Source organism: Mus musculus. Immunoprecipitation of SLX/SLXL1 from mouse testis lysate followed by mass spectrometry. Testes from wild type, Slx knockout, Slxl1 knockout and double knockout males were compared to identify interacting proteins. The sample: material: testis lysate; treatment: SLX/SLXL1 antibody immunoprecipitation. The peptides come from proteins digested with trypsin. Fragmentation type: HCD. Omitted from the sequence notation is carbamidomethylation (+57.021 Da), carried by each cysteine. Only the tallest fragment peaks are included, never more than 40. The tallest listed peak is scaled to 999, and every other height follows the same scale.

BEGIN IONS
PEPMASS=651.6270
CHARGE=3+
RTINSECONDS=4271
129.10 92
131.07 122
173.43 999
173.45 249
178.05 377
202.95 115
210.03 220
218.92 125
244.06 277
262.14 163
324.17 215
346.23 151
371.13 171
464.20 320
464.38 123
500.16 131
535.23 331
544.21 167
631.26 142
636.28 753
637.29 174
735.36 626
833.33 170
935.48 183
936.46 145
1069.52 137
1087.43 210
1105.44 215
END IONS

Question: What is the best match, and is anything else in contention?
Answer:
  SVHFCSDGQSLVTASDDK (99%)

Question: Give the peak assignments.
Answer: y1-H2O at 129.10, y2 at 262.14, b3 at 324.17, y4 at 464.20, y5 at 535.23, b10-H2O++ at 544.21, b5 at 631.26, y6 at 636.28, y7 at 735.36, b7 at 833.33, y9 at 935.48, b10-H2O at 1087.43, b10 at 1105.44